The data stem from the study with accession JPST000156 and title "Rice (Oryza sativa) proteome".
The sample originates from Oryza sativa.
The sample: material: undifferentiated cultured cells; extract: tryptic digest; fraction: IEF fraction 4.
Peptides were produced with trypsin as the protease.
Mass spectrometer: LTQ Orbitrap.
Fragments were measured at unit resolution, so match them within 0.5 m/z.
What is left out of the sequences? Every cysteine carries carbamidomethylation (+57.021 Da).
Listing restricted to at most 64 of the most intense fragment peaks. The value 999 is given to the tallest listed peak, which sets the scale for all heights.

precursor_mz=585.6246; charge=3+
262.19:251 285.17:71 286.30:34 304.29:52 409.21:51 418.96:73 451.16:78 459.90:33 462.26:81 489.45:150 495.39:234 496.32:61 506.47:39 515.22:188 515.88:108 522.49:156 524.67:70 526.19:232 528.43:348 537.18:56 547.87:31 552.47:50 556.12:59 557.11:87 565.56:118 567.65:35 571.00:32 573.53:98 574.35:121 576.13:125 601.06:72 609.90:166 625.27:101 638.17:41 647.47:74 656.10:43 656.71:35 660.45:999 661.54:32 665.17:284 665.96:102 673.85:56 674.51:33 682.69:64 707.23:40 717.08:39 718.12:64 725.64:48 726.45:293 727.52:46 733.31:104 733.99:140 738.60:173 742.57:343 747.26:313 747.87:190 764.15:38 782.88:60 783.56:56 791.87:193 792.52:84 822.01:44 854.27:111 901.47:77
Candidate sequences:
  TAVHQGIGHQTYAESR, 99%
Modified residues: none | Share of listed intensity explained: 40% | Bond coverage: 9 of 15 | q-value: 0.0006 | Source protein: Os04g0671700 protein (Os04g0671700, A0A8J8YLY7) | Species: Oryza sativa | Measured neutral mass: 1753.852 Da | Order taken from the database: T1-A2, G6-H9, A13-E14, S15-R16
Marked peaks: {"y(2)": 262.19, "b(4)": 409.21, "y(4)": 462.26, "y(13)³⁺": 495.39, "b(10)²⁺": 515.22, "y(14)³⁺": 528.43, "b(5)": 537.18, "y(11)²⁺": 609.90, "y(5)": 625.27, "b(12)²⁺": 647.47, "y(6)": 726.45, "y(6) M+1": 727.52, "b(14)-H2O²⁺": 738.60, "y(13)²⁺": 742.57, "b(14)²⁺": 747.26, "y(14)²⁺": 791.87, "y(7)": 854.27, "b(9)": 901.47}